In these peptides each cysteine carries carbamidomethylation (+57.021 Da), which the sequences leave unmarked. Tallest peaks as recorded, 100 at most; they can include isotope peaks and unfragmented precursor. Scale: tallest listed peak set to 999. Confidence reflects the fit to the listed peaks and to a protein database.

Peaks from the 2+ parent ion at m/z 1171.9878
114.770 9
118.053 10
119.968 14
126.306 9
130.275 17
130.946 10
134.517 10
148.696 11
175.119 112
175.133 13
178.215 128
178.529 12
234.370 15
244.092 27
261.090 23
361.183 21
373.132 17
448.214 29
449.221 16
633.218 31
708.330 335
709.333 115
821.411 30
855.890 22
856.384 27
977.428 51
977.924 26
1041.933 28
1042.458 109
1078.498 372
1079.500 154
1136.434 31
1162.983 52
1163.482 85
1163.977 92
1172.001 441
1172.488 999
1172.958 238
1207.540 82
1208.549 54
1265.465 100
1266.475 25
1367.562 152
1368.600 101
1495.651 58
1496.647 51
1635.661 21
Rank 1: MEENESQKCEPCLPYSADR [very strong]
PTMs: only the fixed ones
Formula: C94H147N27O37S3
Theoretical neutral mass: 2341.9613 Da
Explained intensity: 84%
Bonds covered: 12 of 18
Interpreted peaks:
1172.488: precursor++ isotope
1172.001: precursor++
1078.498: y9
708.330: y6
1079.500: y9 isotope
1367.562: y11
709.333: y6 isotope
175.119: y1
1265.465: b10
1163.977: precursor-NH3++ isotope
1163.482: precursor-NH3++
1207.540: y10
1495.651: y12
1208.549: y10 isotope
1162.983: precursor-H2O++
1496.647: y12 isotope
977.428: y16++
1136.434: b9
633.218: b5
821.411: y7
448.214: y4
1041.933: y17++
244.092: int. EN
856.384: y14++ isotope
977.924: y16++ isotope
1266.475: b10 isotope
261.090: b2
855.890: y14++
1635.661: b13
361.183: y3
373.132: int. EEN
449.221: y4 isotope

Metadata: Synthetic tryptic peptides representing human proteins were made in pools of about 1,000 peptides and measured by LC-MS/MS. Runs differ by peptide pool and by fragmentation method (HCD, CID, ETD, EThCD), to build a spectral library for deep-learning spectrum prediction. Sample conditions: run type: standard; material: synthetic tryptic peptide pool. The mass spectrometer used was Orbitrap Fusion ETD, with HCD as the fragmentation method. Origin: chemical peptide synthesis.